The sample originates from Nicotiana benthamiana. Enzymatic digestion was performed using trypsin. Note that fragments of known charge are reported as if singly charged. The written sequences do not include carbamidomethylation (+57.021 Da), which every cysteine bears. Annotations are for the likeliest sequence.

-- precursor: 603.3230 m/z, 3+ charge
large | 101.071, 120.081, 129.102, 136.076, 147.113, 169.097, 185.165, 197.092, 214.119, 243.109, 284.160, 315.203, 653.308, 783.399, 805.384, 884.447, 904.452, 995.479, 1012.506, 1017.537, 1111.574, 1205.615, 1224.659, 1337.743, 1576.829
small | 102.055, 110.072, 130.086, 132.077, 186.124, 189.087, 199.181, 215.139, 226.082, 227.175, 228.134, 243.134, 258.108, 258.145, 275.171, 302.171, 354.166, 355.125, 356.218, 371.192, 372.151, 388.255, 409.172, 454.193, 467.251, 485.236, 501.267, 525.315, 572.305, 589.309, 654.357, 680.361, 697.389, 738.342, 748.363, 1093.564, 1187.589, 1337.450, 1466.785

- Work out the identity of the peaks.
  Q immonium = 101.071 | E immonium = 102.055 | H immonium = 110.072 | y1-H2O = 129.102 | y1-NH3 = 130.086 | y1 = 147.113 | a2 = 186.124 | b2-NH3 = 197.092 | internal LL-CO = 199.181 | b2 = 214.119 | internal EL-CO = 215.139 | internal LL = 227.175 | internal VQ = 228.134 | internal NQ = 243.109 | internal EL = 243.134 | internal QE = 258.108 | y2-NH3 = 258.145 | y2 = 275.171 | internal ELL = 356.218 | internal QEL = 371.192 | internal NQE = 372.151 | y3 = 388.255 | b4-NH3 = 454.193 | internal NQEL = 485.236 | y4 = 525.315 | y5 = 654.357 | b6-NH3 = 680.361 | b6 = 697.389 | y6 = 783.399 | y7 = 884.447 | y8-NH3 = 995.479 | y8 = 1012.506 | y9-H2O = 1093.564 | y9 = 1111.574 | y10 = 1224.659 | y11 = 1337.743 | y12 = 1466.785 | y13-H2O = 1576.829

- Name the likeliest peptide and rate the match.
  VNQELLVQTEEHLQK
Est. probability: 99%
Lower-ranked matches: nothing close

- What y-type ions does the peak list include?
  y1, y2, y3, y4, y5, y6, y7, y8, y9, y10, y11 and y12.

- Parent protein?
  ALG-2 interacting protein X-like (LOC104210763, A0A1U7UPH8, Nicotiana sylvestris), residues 464 to 478; it is shared, with other genes numbering 3.